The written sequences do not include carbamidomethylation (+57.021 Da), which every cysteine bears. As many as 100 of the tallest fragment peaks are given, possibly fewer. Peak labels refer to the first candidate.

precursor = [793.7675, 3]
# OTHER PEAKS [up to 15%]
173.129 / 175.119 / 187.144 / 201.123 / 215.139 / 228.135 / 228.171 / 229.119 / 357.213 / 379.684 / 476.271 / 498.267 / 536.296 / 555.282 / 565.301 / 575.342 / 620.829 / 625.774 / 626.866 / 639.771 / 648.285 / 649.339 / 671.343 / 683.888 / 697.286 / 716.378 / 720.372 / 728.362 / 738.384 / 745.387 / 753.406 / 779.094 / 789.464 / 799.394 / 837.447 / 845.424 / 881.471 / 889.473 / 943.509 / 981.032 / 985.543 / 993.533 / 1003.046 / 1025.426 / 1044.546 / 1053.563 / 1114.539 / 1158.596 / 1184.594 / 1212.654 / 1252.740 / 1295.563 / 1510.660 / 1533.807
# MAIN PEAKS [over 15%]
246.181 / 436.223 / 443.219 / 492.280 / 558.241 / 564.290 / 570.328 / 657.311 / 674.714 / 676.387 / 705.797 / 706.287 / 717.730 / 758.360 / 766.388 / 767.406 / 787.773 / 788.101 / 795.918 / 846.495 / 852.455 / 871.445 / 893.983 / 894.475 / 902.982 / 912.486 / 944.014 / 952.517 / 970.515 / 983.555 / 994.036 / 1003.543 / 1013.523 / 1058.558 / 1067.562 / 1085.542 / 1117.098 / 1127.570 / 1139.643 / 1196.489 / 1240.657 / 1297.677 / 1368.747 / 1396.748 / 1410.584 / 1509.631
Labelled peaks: int. LT-CO 187.144 | a2 201.123 | int. LT 215.139 | int. NI 228.135 | y2-H2O 228.171 | b2 229.119 | y2 246.181 | y3-H2O 357.213 | y4 476.271 | y9²⁺ 492.280 | b9-H2O²⁺ 498.267 | b10-H2O²⁺ 555.282 | b10²⁺ 564.290 | y11²⁺ 570.328 | y5 575.342 | b11²⁺ 620.829 | y12²⁺ 626.866 | b12²⁺ 649.339 | y19³⁺ 674.714 | y6 676.387 | y13²⁺ 683.888 | y20³⁺ 717.730 | b6 728.362 | b14²⁺ 767.406 | prec-H2O³⁺ 787.773 | prec-NH3³⁺ 788.101 | b15²⁺ 795.918 | b7 799.394 | y8 846.495 | b16²⁺ 852.455 | b17-H2O²⁺ 893.983 | b8-H2O 894.475 | b17²⁺ 902.982 | b8 912.486 | b18-H2O²⁺ 943.509 | b18-NH3²⁺ 944.014 | b18²⁺ 952.517 | y9 983.555 | b19-H2O²⁺ 994.036 | b19²⁺ 1003.046 | b19²⁺ M+1 1003.543 | b9 1013.523 | b20-H2O²⁺ 1058.558 | b20²⁺ 1067.562 | b21²⁺ 1117.098 | b10 1127.570 | y11 1139.643 | a11 1212.654 | b11 1240.657 | y12 1252.740 | b12 1297.677 | a13 1368.747 | b13 1396.748 | b14 1533.807
Interpretation: LDEVRDALTNIGVHGLTVTEVK
Certainty: almost certain, 99%
Could also be: n/a
Molecular formula: C103H175N29O35
Monoisotopic mass: 2378.2805 Da
Explained intensity: 65%
Backbone bonds with an ion: 18 of 21
Precursor neutral mass: 2378.281 Da

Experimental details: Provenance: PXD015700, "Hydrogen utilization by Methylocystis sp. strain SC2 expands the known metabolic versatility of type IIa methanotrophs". Material from Methylocystis hydrogenophila was analysed. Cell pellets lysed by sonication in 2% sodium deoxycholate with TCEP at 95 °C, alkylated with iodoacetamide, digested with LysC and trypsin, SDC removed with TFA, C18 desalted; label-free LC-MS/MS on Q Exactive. The sample: strain: SC2; material: cells. Protein digestion was performed with trypsin. The instrument was Q Exactive.